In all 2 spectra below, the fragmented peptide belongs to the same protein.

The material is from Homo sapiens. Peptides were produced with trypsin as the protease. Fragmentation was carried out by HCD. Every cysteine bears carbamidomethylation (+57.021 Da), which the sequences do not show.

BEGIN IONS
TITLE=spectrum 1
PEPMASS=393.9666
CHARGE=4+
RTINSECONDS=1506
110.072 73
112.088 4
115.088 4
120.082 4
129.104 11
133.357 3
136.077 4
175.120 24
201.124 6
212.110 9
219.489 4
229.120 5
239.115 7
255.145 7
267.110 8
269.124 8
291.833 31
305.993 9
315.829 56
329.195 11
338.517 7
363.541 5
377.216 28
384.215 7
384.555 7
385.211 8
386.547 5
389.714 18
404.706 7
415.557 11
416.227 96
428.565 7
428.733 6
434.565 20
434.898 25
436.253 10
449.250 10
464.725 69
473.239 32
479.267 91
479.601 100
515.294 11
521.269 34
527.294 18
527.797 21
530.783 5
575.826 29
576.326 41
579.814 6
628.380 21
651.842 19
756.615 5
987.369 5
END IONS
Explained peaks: 175.120 -> y1 +R, 329.195 -> y3 +GP, 416.227 -> y4 +S, 515.294 -> y5 +V, 628.380 -> y6 +I, 527.294 -> y10^2+, 575.826 -> y11^2+ +P, 384.215 -> y11^3+, 436.253 -> y12^3+ +R, 479.267 -> y13^3+ +E, 267.110 -> b2 +HE, 212.110 -> b3^2+ +R, 473.239 -> b8^2+, 315.829 -> b8^3+, 386.547 -> b10^3+ +IV, 415.557 -> b11^3+ +S, 434.565 -> b12^3+ +G, 255.145 -> y2-NH3, 464.725 -> b8-NH3^2+, 521.269 -> b9-NH3^2+, 239.115 -> a2, 389.714 -> prec-NH3^4+, 201.124 -> internal DI-CO, 229.120 -> internal DI, 110.072 -> imm H, 112.088 -> imm R-NH3, 434.898 -> b12^3+ isotope, 479.601 -> y13^3+ isotope, 527.797 -> y10^2+ isotope
Ranked matches:
- HERPPGRDIVSGPR (confidence 99%)

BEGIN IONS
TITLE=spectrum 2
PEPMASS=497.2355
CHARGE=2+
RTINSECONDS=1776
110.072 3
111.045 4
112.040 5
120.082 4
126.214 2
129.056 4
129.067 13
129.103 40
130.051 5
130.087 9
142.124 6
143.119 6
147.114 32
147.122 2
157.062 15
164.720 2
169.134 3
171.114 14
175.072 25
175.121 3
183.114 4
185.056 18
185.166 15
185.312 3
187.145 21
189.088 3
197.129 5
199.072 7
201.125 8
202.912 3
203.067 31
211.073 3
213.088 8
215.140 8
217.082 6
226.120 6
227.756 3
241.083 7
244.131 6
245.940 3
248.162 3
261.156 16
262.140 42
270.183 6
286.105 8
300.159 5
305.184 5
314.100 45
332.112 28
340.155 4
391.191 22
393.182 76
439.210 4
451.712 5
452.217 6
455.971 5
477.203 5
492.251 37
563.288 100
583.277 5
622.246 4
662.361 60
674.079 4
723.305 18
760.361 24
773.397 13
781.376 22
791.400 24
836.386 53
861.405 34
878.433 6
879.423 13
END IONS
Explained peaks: 147.114 -> y1 +K, 262.140 -> y2 +D, 393.182 -> y3 +M, 492.251 -> y4 +V, 563.288 -> y5 +A, 662.361 -> y6 +V, 791.400 -> y7 +E, 878.433 -> y8 +S, 203.067 -> b2 +N[Deamidated]S, 332.112 -> b3 +E, 129.103 -> y1-H2O, 130.087 -> y1-NH3, 244.131 -> y2-H2O, 773.397 -> y7-H2O, 861.405 -> y8-NH3, 185.056 -> b2-H2O, 314.100 -> b3-H2O, 583.277 -> b6-H2O, 175.072 -> a2, 143.119 -> internal VA-CO, 171.114 -> internal VA, 189.088 -> internal SE-CO, 199.072 -> internal SE-H2O, 217.082 -> internal SE, 270.183 -> internal VAV, 300.159 -> internal EVA
Ranked matches:
- N[Deamidated]SEVAVMDK (confidence 99%)

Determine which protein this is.
Apoptosis-stimulating of p53 protein 2 (TP53BP2, Q13625).

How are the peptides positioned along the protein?
HERPPGRDIVSGPR (82-95), NSEVAVMDK (295-303).

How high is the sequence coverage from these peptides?
The sequence coverage is 23 of 1128 residues, equal to 2%.